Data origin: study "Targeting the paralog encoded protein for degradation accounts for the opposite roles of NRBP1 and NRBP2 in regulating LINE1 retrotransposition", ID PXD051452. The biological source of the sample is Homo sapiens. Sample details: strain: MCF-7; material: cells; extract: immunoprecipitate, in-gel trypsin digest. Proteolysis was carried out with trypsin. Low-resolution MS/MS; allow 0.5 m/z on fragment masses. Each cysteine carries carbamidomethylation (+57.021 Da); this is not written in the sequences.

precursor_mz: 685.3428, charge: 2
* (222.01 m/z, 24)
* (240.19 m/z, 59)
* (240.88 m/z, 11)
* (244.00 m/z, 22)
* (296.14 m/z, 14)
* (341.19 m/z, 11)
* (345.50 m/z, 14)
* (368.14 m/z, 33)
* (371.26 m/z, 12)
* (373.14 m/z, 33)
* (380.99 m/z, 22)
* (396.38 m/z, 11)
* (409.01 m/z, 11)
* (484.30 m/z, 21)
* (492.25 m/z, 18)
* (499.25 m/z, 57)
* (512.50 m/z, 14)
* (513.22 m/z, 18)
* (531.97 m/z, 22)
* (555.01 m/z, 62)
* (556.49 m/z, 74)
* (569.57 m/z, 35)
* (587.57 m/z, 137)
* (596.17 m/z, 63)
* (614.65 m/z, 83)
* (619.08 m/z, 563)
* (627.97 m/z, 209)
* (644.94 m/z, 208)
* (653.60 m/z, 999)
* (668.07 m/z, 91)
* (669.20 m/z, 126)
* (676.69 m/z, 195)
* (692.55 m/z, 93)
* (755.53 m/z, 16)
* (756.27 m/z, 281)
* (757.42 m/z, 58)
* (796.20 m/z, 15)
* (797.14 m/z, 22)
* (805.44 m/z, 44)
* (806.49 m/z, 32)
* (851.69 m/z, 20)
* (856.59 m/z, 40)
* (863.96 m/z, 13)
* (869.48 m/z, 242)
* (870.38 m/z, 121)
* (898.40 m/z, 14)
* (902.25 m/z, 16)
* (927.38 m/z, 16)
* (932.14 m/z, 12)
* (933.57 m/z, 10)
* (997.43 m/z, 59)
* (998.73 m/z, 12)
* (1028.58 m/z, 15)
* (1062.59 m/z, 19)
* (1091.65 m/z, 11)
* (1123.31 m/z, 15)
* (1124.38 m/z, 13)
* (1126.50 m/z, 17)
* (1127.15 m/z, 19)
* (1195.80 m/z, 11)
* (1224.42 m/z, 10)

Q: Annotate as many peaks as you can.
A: 556.49 y4 | 669.20 y5 | 756.27 y6 | 869.48 y7 | 997.43 y8 | 499.25 y8^2+ | 627.97 y10^2+ | 244.00 b2 | 373.14 b3 | 555.01 y9-18^2+ | 619.08 y10-18^2+ | 484.30 b4-17 | 596.17 b5-18 | 676.69 p-18^2+ | 757.42 y6 M+1 | 870.38 y7 M+1

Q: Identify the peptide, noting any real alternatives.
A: DQEKLSLM[Oxidation]YAR - 99%

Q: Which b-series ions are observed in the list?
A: b2 and b3.